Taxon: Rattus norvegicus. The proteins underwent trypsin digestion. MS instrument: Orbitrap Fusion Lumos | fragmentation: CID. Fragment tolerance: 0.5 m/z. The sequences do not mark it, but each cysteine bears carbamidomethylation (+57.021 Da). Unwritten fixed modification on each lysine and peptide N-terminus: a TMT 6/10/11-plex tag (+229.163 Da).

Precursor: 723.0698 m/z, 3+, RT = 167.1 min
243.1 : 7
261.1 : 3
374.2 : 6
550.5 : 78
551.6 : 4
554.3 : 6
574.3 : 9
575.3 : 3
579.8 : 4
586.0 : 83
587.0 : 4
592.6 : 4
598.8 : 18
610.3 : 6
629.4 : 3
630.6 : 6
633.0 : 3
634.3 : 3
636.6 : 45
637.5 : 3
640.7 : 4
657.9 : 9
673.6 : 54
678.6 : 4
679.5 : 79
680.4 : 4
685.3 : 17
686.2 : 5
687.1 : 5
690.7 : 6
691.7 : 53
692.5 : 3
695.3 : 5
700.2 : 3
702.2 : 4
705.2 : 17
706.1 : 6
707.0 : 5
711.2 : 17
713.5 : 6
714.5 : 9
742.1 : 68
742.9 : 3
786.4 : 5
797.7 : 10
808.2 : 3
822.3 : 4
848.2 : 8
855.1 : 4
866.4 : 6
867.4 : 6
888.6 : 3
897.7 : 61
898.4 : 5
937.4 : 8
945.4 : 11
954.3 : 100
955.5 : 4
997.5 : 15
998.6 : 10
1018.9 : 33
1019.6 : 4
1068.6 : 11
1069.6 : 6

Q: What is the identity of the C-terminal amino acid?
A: The residue is leucine or isoleucine (L/I).

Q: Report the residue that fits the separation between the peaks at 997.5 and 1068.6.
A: The peaks are 71.1 apart, matching alanine (A) with residue mass 71.0.

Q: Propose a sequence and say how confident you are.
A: TQDPAKAPNTPDVLEI
Chance of being right: 0.99
Lower-ranked matches: none close

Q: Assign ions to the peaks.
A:
- b14^2, 954.3
- b7^2, 586.0
- b6^2, 550.5
- b10^2, 742.1
- b13^2, 897.7
- b9^2, 691.7
- b15^2, 1018.9
- y6, 685.3
- y9, 997.5
- y10, 1068.6
- b14-H2O^2 or b14-NH3^2, 945.4
- y13^2, 797.7
- y9+i, 998.6
- b3, 574.3
- a5, 714.5
- y2-H2O, 243.1
- y11^2, 713.5
- y3, 374.2
- y10+i, 1069.6
- y6+i, 686.2
- y7, 786.4
- y14^2, 855.1
- y2, 261.1
- b3+i, 575.3